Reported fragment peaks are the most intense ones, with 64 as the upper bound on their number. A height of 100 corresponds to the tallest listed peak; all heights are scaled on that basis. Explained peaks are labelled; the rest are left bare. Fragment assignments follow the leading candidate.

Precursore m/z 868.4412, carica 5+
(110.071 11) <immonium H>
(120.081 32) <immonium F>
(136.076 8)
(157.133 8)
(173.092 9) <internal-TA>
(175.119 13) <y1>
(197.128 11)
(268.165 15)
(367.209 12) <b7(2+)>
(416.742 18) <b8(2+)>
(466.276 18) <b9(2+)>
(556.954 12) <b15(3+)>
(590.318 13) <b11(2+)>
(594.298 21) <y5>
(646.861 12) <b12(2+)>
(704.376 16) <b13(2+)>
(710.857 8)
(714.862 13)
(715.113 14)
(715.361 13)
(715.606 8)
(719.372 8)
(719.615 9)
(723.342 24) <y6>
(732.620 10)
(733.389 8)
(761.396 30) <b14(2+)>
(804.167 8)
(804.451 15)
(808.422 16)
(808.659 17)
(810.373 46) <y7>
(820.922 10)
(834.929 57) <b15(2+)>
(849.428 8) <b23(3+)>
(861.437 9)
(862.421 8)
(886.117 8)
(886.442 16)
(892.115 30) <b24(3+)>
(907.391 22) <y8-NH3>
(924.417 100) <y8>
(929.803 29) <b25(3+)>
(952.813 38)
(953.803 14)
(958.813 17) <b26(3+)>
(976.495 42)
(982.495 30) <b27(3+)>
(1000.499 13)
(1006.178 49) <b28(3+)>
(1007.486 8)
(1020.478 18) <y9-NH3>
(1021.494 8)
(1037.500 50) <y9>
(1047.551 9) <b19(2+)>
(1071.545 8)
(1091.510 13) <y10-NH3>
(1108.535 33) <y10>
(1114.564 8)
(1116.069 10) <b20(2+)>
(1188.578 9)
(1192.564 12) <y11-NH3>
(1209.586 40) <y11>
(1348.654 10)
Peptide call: RAALPSHVVTM(ox)LDNFPTNLHPMSQLSAAITALNSESNFAR
Chance of being right: 99%
Modified residues: oxidation on M11 | Elemental formula: C188H301N55O59S2 | Monoisotopic mass: 4337.1685 Da | Organism: Mus musculus | Neutral mass: 4337.170 Da | Residues whose order the peaks leave open: R1-H7, T10-M11, P16-L19, P21-S23, S36-A39

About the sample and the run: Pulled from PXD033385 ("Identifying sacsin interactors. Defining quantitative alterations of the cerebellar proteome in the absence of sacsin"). Species listed for the study: Homo sapiens and Mus musculus. Conditions of this sample: strain: C57BL/6; material: cerebellum; genotype: wild type; extract: whole tissue lysate (8 M urea); method: Orbitrap Exploris 480. Protease for the digest: trypsin. Fragmentation by HCD.